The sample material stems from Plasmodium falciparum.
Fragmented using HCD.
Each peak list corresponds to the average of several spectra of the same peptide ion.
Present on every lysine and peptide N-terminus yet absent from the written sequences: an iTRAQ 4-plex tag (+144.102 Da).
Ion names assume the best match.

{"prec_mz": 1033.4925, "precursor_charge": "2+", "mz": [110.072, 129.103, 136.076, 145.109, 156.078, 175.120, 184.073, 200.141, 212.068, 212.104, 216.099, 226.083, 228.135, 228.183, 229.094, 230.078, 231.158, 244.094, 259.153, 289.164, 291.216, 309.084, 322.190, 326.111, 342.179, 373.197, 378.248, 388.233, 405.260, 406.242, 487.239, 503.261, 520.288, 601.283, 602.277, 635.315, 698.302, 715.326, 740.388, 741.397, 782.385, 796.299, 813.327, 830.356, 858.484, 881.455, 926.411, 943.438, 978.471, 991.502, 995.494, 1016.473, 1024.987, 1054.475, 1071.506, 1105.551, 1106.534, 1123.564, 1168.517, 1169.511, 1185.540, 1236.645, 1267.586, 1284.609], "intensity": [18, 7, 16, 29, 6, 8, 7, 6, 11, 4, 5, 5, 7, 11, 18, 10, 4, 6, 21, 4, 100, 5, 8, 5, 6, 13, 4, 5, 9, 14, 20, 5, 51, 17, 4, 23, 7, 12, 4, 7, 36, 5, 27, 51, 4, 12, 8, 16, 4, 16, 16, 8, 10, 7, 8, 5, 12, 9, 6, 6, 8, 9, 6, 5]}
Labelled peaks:
| m/z | ion |
|---|---|
| 291.216 | y_1 |
| 406.242 | y_2 |
| 520.288 | y_3 |
| 635.315 | y_4 |
| 782.385 | y_5 |
| 881.455 | y_6 |
| 995.494 | y_7 |
| 1123.564 | y_8 |
| 1236.645 | y_9 |
| 259.153 | b_1 |
| 373.197 | b_2 |
| 487.239 | b_3 |
| 601.283 | b_4 |
| 715.326 | b_5 |
| 830.356 | b_6 |
| 943.438 | b_7 |
| 1071.506 | b_8 |
| 1185.540 | b_9 |
| 1284.609 | b_10 |
| 388.233 | y_2-H2O |
| 503.261 | y_3-NH3 |
| 978.471 | y_7-NH3 |
| 1105.551 | y_8-H2O |
| 1106.534 | y_8-NH3 |
| 698.302 | b_5-NH3 |
| 813.327 | b_6-NH3 |
| 926.411 | b_7-NH3 |
| 1054.475 | b_8-NH3 |
| 1168.517 | b_9-NH3 |
| 1267.586 | b_10-NH3 |
| 231.158 | a_1 |
| 1024.987 | p-NH3++ |
| 229.094 | internal NN |
| 230.078 | internal ND |
| 342.179 | internal QNV |
| 145.109 | whole tag |
| 602.277 | b_4 isotope |
| 1169.511 | b_9-NH3 isotope |
Best candidate: NNNNNDIQNVFDNDK (almost certain)
Modifications: only the fixed ones
Molecular formula: C79[13C]6H132N26[15N]2O32
Matched intensity: 76%
Cleavages seen: 14 of 14